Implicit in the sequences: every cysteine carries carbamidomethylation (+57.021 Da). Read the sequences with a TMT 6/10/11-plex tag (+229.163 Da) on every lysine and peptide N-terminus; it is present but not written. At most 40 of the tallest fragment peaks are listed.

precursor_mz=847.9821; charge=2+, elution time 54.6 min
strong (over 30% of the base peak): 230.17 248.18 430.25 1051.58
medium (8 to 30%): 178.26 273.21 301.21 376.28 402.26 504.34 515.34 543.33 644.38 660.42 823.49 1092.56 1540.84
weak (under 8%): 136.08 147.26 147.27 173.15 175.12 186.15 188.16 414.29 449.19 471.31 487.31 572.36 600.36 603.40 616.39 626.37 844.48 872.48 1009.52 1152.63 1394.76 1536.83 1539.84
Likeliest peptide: AEITPMYGVQK
ID confidence: 0.99
PTMs: only the fixed ones
Formula: C71[13C]8H129N15[15N]2O21S
Theoretical neutral mass: 1693.9479 Da
Intensity explained: 76%
Cleavages seen: 9 of 10
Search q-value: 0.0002
Source protein: Growth hormone-inducible transmembrane protein (Ghitm, G3HLR4)
Protein positions: 302-312
Neutral mass: 1693.950 Da
Fragment assignments: 230.17 = whole tag | 430.25 = b2 | 1051.58 = y7 | 376.28 = y1 | 644.38 = b4 | 543.33 = b3 | 301.21 = b1 | 504.34 = y2 | 273.21 = a1 | 660.42 = y4 | 402.26 = a2 | 823.49 = y5 | 515.34 = a3 | 1092.56 = b8 | 1152.63 = y8 | 872.48 = b6 | 616.39 = a4 | 136.08 = imm(Y) | 626.37 = b4-H2O | 603.40 = y3 | 487.31 = y2-NH3 | 844.48 = a6 | 449.19 = int PMYG | 1394.76 = y10

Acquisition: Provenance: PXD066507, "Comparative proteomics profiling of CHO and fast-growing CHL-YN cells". Sample: Cricetulus griseus. Experimental condition: tmt channels: CHO-K1-IgG cells, CHL-YN-IgG cells, lung tissue (triplicates); fraction: 12. The peptides come from proteins digested with trypsin. Setup: Orbitrap Fusion Lumos, HCD.